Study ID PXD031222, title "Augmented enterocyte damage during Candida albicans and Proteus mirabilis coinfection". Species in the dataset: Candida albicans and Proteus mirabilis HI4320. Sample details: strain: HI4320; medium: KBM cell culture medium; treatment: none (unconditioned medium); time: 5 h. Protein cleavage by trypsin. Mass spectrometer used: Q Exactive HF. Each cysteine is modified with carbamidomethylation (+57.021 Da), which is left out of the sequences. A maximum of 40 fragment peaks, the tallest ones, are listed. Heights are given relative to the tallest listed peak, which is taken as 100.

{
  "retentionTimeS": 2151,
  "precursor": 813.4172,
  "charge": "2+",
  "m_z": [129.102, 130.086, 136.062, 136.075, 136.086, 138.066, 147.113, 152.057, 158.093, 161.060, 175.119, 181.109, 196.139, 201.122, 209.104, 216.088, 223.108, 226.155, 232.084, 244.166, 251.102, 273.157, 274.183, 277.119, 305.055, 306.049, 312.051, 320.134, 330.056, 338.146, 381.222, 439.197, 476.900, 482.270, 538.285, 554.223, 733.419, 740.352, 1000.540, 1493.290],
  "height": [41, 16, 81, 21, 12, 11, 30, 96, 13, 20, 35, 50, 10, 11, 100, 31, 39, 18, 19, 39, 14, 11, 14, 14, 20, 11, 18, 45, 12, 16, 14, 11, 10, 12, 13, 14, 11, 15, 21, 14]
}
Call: HAETSTLIQYTHPK [0.99]
Modified residues: none
Molecular formula: C72H112N20O23
Calculated monoisotopic mass: 1624.8209 Da
Error: -0.7 ppm
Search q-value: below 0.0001
From protein: Esterase (yafA, B4EUU8)
Protein positions: 18-31
Protein's organism: Proteus mirabilis
Neutral mass: 1624.820 Da
Stretches of unproven order: H1-A2, S5-L7, I8-Y10
Peak labels: y1-H2O at 129.102, y1-NH3 at 130.086, immonium Y at 136.075, y1 at 147.113, a2 at 181.109, b2 at 209.104, y2-H2O at 226.155, y2 at 244.166, b3-H2O at 320.134, b3 at 338.146, y3 at 381.222, b4 at 439.197, y4 at 482.270, b7 at 740.352